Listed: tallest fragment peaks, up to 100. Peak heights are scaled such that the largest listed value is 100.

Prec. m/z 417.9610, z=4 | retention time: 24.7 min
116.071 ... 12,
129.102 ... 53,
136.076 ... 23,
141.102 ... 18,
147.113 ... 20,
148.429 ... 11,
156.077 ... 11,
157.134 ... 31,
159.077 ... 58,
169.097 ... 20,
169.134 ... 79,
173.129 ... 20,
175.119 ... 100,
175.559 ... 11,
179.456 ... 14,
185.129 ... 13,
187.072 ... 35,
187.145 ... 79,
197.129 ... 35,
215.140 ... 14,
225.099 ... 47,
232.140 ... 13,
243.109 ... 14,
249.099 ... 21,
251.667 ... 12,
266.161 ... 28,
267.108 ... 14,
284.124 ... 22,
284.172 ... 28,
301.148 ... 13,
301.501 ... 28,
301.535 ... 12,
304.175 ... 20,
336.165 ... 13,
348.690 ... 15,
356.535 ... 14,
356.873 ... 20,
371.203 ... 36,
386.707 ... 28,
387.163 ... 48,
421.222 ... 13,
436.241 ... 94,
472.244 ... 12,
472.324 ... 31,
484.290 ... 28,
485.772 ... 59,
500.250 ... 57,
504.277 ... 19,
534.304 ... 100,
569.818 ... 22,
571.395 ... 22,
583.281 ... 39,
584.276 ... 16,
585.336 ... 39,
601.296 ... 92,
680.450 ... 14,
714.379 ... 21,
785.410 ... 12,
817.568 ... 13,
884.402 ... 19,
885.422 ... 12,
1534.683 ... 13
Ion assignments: 601.30: b5; 187.15: a2; 500.25: int LRDD; 129.10: y1-H2O; 387.16: int RDD; 585.34: y5; 583.28: b5-H2O; 371.20: y3; 197.13: b2-H2O; 484.29: y4; 284.17: y2; 266.16: y2-H2O; 284.12: int DPA; 714.38: y6; 147.11: y1; 348.69: y6-H2O^2+; 215.14: b2; 301.15: b5^2+; 785.41: y7
Match: TLRDDPADAETLSHK, 99%
Modifications: none | Error: +2.0 ppm | Backbone bonds with an ion: 9 of 14 | Taxon: Streptomyces peucetius | Measured neutral mass: 1667.815 Da

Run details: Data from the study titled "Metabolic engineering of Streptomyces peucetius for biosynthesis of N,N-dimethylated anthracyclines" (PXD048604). The sample was taken from Streptomyces peucetius subsp. caesius. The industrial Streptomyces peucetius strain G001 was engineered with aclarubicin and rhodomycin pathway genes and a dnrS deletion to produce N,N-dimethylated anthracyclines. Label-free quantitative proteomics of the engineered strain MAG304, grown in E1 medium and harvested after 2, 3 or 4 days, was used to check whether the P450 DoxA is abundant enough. Protease used: trypsin. Fragmentation was carried out by HCD, with Q Exactive HF as the instrument.